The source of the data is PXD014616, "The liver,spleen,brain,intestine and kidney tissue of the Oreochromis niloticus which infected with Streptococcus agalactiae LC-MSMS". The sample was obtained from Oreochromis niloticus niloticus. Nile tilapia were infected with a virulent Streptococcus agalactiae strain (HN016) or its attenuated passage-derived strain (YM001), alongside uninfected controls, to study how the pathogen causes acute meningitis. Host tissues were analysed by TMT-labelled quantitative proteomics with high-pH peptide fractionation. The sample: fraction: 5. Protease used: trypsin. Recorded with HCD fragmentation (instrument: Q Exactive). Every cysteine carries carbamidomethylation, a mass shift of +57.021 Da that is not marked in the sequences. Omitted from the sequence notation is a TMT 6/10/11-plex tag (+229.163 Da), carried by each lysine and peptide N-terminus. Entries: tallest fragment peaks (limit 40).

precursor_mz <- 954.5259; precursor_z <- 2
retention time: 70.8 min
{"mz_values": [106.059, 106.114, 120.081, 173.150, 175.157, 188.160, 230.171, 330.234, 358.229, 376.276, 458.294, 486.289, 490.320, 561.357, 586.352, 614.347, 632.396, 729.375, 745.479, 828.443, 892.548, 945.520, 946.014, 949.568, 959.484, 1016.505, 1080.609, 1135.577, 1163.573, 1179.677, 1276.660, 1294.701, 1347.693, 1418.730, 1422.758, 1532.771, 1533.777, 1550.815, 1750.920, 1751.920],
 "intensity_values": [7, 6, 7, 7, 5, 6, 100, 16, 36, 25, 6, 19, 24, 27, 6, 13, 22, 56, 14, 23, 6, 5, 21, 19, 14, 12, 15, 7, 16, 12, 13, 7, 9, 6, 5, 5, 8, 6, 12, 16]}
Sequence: QQQDVMGFLAANK
Probability correct: 0.99
Formula: C78[13C]8H140N20[15N]2O24S
Matched intensity: 91%
Bonds covered: 12 of 12
Protein match: SH3 domain-binding glutamic acid-rich-like protein 1 (SH3BGRL, A0A669F260)
Order taken from the database: none
Fragment annotation: F immonium = 120.081; intact tag = 230.171; a1 = 330.234; b1 = 358.229; y1 = 376.276; a2 = 458.294; b2 = 486.289; y2 = 490.320; y3 = 561.357; a3 = 586.352; b3 = 614.347; y4 = 632.396; b4 = 729.375; y5 = 745.479; b5 = 828.443; y6 = 892.548; p-H2O^2 = 945.520; p-NH3^2 = 946.014; y7 = 949.568; b6 = 959.484; b7 = 1016.505; y8 = 1080.609; a8 = 1135.577; b8 = 1163.573; y9 = 1179.677; b9 = 1276.660; y10 = 1294.701; b10 = 1347.693; b11 = 1418.730; y11 = 1422.758; b12 = 1532.771; b12 13C = 1533.777; y12 = 1550.815